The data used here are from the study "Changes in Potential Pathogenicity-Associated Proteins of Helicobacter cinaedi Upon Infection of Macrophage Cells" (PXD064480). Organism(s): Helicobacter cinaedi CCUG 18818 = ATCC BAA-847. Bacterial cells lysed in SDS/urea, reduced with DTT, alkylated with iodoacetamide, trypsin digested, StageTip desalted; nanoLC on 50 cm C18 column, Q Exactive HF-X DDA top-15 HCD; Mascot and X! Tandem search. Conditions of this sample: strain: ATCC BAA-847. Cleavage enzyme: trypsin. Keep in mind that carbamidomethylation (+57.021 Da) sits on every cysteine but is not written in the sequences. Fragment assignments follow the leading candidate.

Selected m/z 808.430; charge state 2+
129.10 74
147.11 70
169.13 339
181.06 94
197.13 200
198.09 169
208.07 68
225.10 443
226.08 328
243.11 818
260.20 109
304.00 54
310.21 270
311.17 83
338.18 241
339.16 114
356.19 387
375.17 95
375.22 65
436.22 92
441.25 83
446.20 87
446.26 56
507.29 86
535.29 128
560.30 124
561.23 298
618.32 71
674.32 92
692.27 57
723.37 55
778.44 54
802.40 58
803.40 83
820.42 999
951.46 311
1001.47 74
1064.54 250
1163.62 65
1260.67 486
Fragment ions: y1 +K at 147.11, y2 +L at 260.20, y3 +D at 375.22, y4 +A at 446.26, y5 +N at 560.30, y6 +Y at 723.37, y7 +P at 820.42, y8 +M at 951.46, y9 +L at 1064.54, y10 +V at 1163.62, y11 +P at 1260.67, b2 +QN at 243.11, b3 +L at 356.19, y1-H2O at 129.10, y7-H2O at 802.40, y7-NH3 at 803.40, b2-H2O at 225.10, b2-NH3 at 226.08, b3-H2O at 338.18, b3-NH3 at 339.16, b4-NH3 at 436.22, b5-NH3 at 535.29, b7-H2O at 778.44, int. PV-CO at 169.13, int. PV at 197.13, int. LPV at 310.21, int. PYN at 375.17, int. PVLM at 441.25, int. PYNA at 446.20, int. PYNAD at 561.23, int. PYNADL at 674.32
Rank 1: QNLPVLMPYNADLK - 99%
Modified residues: none; Formula: C73H118N18O21S; Theoretical neutral mass: 1614.8440 Da; Matched intensity: 90%; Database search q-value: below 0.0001; Source protein: Transketolase (tktA, A0AAI8MN88); Position in protein: 512-525; Protein's organism: Helicobacter cinaedi